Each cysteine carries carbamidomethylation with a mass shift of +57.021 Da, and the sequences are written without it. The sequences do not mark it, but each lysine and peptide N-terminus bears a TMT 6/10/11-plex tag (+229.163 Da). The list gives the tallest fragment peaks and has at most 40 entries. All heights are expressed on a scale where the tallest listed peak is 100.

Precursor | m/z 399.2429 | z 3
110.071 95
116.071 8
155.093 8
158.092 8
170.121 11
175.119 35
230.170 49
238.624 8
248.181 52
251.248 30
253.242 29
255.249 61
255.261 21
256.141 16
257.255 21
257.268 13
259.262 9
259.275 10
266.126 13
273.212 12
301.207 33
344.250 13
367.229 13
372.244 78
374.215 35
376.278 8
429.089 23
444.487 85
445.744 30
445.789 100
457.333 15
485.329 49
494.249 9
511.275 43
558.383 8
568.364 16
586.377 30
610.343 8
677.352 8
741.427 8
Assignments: H immonium = 110.071, y1-NH3+ = 158.092, y1+ = 175.119, whole tag = 230.170, y4++ = 256.141, internal-HQ = 266.126, a1+ = 273.212, b1+ = 301.207, a2+ = 344.250, b2+ = 372.244, y3+ = 374.215, a3+ = 457.333, b3+ = 485.329, y4-NH3+ = 494.249, y4+ = 511.275, a4+ = 558.383, b4-H2O+ = 568.364, b4+ = 586.377, y5+ = 610.343
Match: AALTVHQAR - secure, 99%
Elemental formula: C49[13C]4H91N16[15N]O14
Calculated mass: 1194.7036 Da
Mass error: +2.7 ppm
Protein's organism: Cyprinodon variegatus
Precursor neutral mass: 1194.707 Da

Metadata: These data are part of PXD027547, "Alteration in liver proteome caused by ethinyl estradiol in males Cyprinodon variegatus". Sample from Cyprinodon variegatus. The sample: run type: fraction series; material: liver; sex: male; TMT mix: 5 ethinyl estradiol 100 ng/L pools and 5 solvent control (DMSO) pools; time: 7 days exposure. Digested with trypsin. The peptides were measured on LTQ Orbitrap Elite.